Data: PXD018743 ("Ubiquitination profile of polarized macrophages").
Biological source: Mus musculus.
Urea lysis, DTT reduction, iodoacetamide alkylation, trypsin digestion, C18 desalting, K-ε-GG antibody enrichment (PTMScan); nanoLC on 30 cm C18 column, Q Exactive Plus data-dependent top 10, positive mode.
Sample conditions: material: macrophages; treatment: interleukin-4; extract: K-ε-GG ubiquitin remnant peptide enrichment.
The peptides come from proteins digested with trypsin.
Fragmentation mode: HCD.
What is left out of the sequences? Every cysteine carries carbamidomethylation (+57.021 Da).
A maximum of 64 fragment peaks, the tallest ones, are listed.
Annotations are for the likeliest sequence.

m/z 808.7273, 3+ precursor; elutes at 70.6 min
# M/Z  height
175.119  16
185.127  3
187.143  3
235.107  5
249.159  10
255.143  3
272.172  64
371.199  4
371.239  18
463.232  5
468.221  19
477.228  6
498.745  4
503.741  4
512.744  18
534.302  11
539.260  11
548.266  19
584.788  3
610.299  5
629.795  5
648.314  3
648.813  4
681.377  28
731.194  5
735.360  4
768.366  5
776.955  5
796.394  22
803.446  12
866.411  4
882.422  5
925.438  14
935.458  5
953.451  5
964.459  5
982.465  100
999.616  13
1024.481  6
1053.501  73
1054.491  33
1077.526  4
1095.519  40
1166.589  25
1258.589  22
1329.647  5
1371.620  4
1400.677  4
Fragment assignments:
| m/z | ion |
|---|---|
| 175.119 | y1 |
| 272.172 | y2 |
| 371.239 | y3 |
| 534.302 | y4 |
| 681.377 | y5 |
| 796.394 | y6 |
| 925.438 | y7 |
| 982.465 | y8 |
| 1053.501 | y9 |
| 1166.589 | y10 |
| 1329.647 | y11 |
| 1400.677 | y12 |
| 463.232 | b3 |
| 610.299 | b4 |
| 882.422 | b8 |
| 953.451 | b9 |
| 477.228 | b9++ |
| 1024.481 | b10 |
| 512.744 | b10++ |
| 1095.519 | b11 |
| 548.266 | b11++ |
| 1258.589 | b12 |
| 629.795 | b12++ |
| 255.143 | y2-NH3 |
| 964.459 | y8-H2O |
| 1054.491 | y20-NH3++ |
| 468.221 | b9-H2O++ |
| 503.741 | b10-H2O++ |
| 1077.526 | b11-H2O |
| 539.260 | b11-H2O++ |
| 185.127 | internal LA |
| 235.107 | internal AY |
Interpretation: K(+114.04)GYFGGGTAAAYLAGEDFYVPR (0.99)
Chemical formula: C112H158N28O33
Monoisotopic mass: 2423.1546 Da
Bonds covered: 16 of 21
From protein: Molybdenum cofactor sulfurase (Mocos, Q14CH1)
Protein positions: 287-308
Order taken from the database: K1-Y3, G5-T8